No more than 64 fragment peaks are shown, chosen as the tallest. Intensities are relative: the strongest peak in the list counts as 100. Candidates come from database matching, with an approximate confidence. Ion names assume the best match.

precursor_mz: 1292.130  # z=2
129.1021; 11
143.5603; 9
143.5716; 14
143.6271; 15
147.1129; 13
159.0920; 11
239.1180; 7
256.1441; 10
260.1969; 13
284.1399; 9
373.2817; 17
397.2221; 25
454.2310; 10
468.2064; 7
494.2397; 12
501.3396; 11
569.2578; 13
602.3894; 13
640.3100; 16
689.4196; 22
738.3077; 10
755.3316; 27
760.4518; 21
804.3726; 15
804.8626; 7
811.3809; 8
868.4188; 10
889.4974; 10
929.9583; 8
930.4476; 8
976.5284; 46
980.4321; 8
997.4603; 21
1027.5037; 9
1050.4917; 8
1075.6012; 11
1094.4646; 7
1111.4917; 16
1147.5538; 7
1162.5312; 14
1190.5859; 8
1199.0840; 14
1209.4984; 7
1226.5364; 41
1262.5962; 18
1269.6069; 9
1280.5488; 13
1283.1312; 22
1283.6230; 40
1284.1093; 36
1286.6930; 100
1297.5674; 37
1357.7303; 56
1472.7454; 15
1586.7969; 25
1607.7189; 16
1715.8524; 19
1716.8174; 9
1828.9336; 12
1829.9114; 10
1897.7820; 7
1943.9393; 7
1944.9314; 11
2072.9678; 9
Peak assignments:
ion	m/z
y1-H2O	129.1021
y1	147.1129
W immonium	159.0920
a2	256.1441
y2	260.1969
b2	284.1399
y3	373.2817
b3	397.2221
internal PLNE	454.2310
b4-NH3	494.2397
y4	501.3396
internal PLNED	569.2578
y5	602.3894
b5	640.3100
y6	689.4196
b6-NH3	738.3077
b6	755.3316
y7	760.4518
b7	868.4188
y8	889.4974
y9	976.5284
b8-NH3	980.4321
b8	997.4603
y10	1075.6012
b9-NH3	1094.4646
b9	1111.4917
y22-NH3^2	1190.5859
y22^2	1199.0840
b10-NH3	1209.4984
b10	1226.5364
b11-NH3	1280.5488
precursor-H2O^2	1283.1312
precursor-NH3^2	1283.6230
y12	1286.6930
b11	1297.5674
y13	1357.7303
y14	1472.7454
y15	1586.7969
b14	1607.7189
y16	1715.8524
y17	1828.9336
y18	1943.9393
y18+i	1944.9314
y19	2072.9678
Top candidate: WPLNEDLENDAPNVSEASTQLIK, confident
Mods: none | Formula: C112H175N29O41 | Monoisotopic mass: 2582.2500 Da | Residues the ladder does not order: P12-N13

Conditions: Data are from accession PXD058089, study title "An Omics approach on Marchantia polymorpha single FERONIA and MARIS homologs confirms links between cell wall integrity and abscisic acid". The biological material was derived from Marchantia polymorpha. Sample conditions: run type: fraction series; material: thallus with rhizoids; pooled conditions: Tak-1, Tak-2, Mpfer-1, Mpmri-1; extract: strong cation exchange fractionation; fraction: SCX fraction 6. Digestion enzyme: trypsin. MS2 spectra: HCD, acquired on Q Exactive Plus.